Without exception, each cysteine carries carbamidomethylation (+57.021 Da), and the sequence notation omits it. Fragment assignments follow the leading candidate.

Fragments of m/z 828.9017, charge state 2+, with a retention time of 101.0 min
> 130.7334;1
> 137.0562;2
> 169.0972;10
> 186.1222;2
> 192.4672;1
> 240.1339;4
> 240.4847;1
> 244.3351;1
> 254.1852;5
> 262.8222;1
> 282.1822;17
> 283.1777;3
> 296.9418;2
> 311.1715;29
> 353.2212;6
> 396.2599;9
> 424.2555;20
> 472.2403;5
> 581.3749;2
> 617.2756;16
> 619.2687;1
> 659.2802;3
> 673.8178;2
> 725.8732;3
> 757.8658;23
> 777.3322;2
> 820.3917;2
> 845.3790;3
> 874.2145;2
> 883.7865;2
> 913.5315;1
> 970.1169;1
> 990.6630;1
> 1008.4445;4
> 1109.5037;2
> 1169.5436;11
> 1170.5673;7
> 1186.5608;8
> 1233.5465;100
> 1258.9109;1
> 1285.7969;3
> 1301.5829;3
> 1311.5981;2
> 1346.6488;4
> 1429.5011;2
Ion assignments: 659.28 (y5), 845.38 (y7 +SV), 1008.44 (y8 +Y), 1233.55 (y10 +PQ), 617.28 (y10 2+), 1346.65 (y11 +I), 673.82 (y11 2+), 757.87 (y13 2+ +PA), 240.13 (b3 +AAP), 311.17 (b4 +A), 424.26 (b5 +I), 1169.54 (y10-CH4SO), 283.18 (a4), 396.26 (a5), 820.39 (precursor-NH3 2+), 169.10 (int AP), 282.18 (int PAI), 353.22 (int APAI)
Potential peptides:
  AAPAIPQYSVSDYM[Oxidation]K [secure]
Formula: C74H113N17O24S | Calculated mass: 1655.7865 Da | Precursor mass error: +1.4 ppm | Explained intensity: 81% | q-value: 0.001 | Neutral mass: 1655.789 Da | Order not fixed by the main ion series: P6-Q7, S9-V10, S11-K15

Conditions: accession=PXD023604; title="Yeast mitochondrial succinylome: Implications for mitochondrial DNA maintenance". Species sampled: Saccharomyces cerevisiae. Conditions of this sample: material: mitochondria (mitoplasts); genotype: wild type; extract: anti-succinyllysine enrichment. The digest was prepared with trypsin. Acquired on LTQ Orbitrap Elite with HCD.